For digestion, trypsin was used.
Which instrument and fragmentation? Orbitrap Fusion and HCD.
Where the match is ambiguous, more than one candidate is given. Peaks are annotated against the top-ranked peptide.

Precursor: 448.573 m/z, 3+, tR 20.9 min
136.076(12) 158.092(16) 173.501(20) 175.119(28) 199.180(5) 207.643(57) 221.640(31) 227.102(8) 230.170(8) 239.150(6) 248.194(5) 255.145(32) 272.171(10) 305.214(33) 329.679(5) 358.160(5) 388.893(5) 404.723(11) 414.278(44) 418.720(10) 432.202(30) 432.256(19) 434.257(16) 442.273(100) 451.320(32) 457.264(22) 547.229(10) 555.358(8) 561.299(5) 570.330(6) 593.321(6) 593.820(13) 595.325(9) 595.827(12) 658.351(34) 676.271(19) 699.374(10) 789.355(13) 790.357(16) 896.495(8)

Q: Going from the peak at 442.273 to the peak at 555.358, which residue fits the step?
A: The observed gap, 113.085, agrees with the residue mass of leucine or isoleucine (L/I), 113.084.

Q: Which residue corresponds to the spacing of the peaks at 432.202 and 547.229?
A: The peaks are 115.027 apart, matching aspartate (D) with residue mass 115.027.

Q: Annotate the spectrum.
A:
* 175.12 = y1
* 272.17 = y2
* 432.20 = y3
* 547.23 = y4
* 676.27 = y5
* 789.36 = y6
* 442.27 = b1
* 221.64 = b1²⁺
* 555.36 = b2
* 158.09 = y1-NH3
* 255.15 = y2-NH3
* 414.28 = a1
* 358.16 = internal IED
* 305.21 = tag ion

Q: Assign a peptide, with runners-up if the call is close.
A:
1. (+304.21)-HIIEDC(+57.02)PR, probability 0.99